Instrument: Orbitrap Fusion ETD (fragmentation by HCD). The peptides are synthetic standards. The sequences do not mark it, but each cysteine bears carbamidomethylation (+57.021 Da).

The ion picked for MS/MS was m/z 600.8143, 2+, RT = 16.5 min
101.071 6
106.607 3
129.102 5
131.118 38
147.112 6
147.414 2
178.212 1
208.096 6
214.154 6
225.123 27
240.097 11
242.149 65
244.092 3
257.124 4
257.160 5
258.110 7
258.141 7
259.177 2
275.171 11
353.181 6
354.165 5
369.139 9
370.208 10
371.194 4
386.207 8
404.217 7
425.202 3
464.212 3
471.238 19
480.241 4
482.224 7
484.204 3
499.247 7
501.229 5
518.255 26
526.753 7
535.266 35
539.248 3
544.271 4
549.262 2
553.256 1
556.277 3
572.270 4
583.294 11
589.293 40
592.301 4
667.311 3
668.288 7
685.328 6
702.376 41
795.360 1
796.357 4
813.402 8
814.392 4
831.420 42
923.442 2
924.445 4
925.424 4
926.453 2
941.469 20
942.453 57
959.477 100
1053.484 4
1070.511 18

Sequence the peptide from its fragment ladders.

In neutral form, the 2+ precursor at m/z 600.8143 has a mass of 1199.614 Da.

Here is the y series, read from the C-terminus and starting from water plus a proton (19.018):
y1 147.112: +128.094 = K
y2 275.171: +128.059 = Q
y3 404.217: +129.046 = E
y4 518.255: +114.038 = N
y5 589.293: +71.038 = A
y6 702.376: +113.083 = L/I
y7 831.420: +129.044 = E
y8 959.477: +128.057 = Q
From the last y ion to the intact peptide (MH+): 241.14 = a gap (could be L/I + Q, in either order)

b series | from N-terminus | start H+ (1.007):
b2 242.149: +241.142 = a gap (could be L/I + Q, in either order)
b3 370.208: +128.059 = Q
b4 499.247: +129.039 = E
b? 926.453: +427.206 = an unresolved gap
Delta (MH+ - H2O - last b): 256.16 = a gap (could be K + Q, in either order)

So far the sequence reads {241.142}QELANEQK, with masses in place of the unread parts. I and L are not distinguished.

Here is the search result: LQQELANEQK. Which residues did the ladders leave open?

The gap of 241.142 is LQ, calculated 241.143.
Total: 1199.615 Da calculated, 1199.614 Da from the precursor.

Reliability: 99%
Assignments: imm. Q (101.071) | y1-H2O+ (129.102) | y1+ (147.112) | a2+ (214.154) | b2-NH3+ (225.123) | int. QE-H2O (240.097) | b2+ (242.149) | int. NE (244.092) | int. QQ (257.124) | y2-H2O+ (257.160) | int. QE (258.110) | y2-NH3+ (258.141) | y2+ (275.171) | b3-NH3+ (353.181) | b3+ (370.208) | int. QEL (371.194) | y3-H2O+ (386.207) | y3+ (404.217) | y8-H2O++ (471.238) | y8++ (480.241) | b4-NH3+ (482.224) | b4+ (499.247) | y4-NH3+ (501.229) | y4+ (518.255) | y9-H2O++ (535.266) | y9++ (544.271) | y5-NH3+ (572.270) | y5+ (589.293) | precursor-NH3++ (592.301) | y6+ (702.376) | y7-H2O+ (813.402) | y7-NH3+ (814.392) | y7+ (831.420) | b8+ (926.453) | y8-H2O+ (941.469) | y8-NH3+ (942.453) | y8+ (959.477) | y9-NH3+ (1070.511)